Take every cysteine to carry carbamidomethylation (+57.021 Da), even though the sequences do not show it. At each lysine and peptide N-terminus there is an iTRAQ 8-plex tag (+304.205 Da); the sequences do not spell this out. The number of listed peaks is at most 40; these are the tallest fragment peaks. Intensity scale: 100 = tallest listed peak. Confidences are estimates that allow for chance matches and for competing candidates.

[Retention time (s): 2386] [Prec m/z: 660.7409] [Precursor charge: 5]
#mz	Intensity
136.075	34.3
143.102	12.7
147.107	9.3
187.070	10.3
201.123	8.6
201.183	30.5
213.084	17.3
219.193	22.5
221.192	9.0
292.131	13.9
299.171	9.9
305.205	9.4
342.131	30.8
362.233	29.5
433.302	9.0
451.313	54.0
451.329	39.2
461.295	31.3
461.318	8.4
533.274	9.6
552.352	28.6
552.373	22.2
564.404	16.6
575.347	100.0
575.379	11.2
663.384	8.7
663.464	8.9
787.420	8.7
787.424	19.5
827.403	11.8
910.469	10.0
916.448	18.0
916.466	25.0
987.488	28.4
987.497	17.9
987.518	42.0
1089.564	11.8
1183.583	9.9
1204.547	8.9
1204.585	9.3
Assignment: GVNPDEAVAYGAAVQGSILSGEGGDETK
Match probability: 90%
Other candidates: none found
Chemical formula: C127[13C]14H227N37[15N]2O51; Calculated monoisotopic mass: 3298.6779 Da; Bond coverage: 10 of 27; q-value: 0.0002; Precursor neutral mass: 3298.668 Da; Residues whose order the peaks leave open: P4-D5, V8-L19, S20-E22, G23-E26
Peak identities:
imm. Y 136.075
int GE 187.070
int SI 201.123
int PD 213.084
int AVQ 299.171
int PDE 342.131
b1 362.233
a2 433.302
y1 451.313
b2 461.295
y2 552.373
b3 575.347
b5 787.424
y6 910.469
b6 916.466
b7 987.497
y9 1183.583

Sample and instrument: In terms of species, the sample is from Arachis hypogaea. Recorded for this sample: run type: fraction series; material: shell; extract: high-pH reversed-phase peptide fraction; itraq channels: mixed treatment conditions. The enzyme used for digestion was trypsin. The instrument used was TripleTOF 5600.